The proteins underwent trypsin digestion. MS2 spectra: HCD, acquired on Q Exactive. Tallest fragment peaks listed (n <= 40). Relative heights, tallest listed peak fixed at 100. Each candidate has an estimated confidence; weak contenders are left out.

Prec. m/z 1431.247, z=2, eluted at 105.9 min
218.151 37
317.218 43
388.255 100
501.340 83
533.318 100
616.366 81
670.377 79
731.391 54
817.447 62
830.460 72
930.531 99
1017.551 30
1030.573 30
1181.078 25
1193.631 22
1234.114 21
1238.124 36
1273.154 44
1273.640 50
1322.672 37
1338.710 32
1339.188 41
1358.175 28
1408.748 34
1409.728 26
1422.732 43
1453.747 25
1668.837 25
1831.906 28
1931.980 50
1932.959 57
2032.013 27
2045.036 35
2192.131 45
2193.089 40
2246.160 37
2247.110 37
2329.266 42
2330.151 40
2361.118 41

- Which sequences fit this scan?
  * GKPIHHFISTSTFSQYTVVDDIAVAK - 0.99

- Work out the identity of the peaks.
  533.318: b5; 388.255: y4; 930.531: b8; 501.340: y5; 616.366: y6; 670.377: b6; 830.460: y8; 817.447: b7; 1932.959: b17; 731.391: y7; 1931.980: y18; 2192.131: y20; 1273.154: b23^2+; 317.218: y3; 1422.732: prec-17^2+; 2361.118: b21; 218.151: y2; 2246.160: b20; 1322.672: b24^2+; 2045.036: y19; 1408.748: y13; 1338.710: y24^2+; 1017.551: b9; 1030.573: y10; 1831.906: b16; 1358.175: b25^2+; 2032.013: b18; 1453.747: b13; 1668.837: b15; 1181.078: b21^2+; 1193.631: y11

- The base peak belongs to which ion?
  The identity of the m/z 533.318 peak is b5: the first 5 residues (GKPIH), charge 1+.

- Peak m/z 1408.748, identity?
  Ion: y13. m/z: 1408.748. Corresponds to the last 13 residues (SQYTVVDDIAVAK), charge 1+.

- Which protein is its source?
  Alcohol dehydrogenase 1 (Adh1, P06757), residues 136 to 161 (shared; other genes: 3).

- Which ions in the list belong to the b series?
  b5, b6, b7, b8, b9, b13, b15, b16, b17, b18, b20, b21, b23, b24 and b25.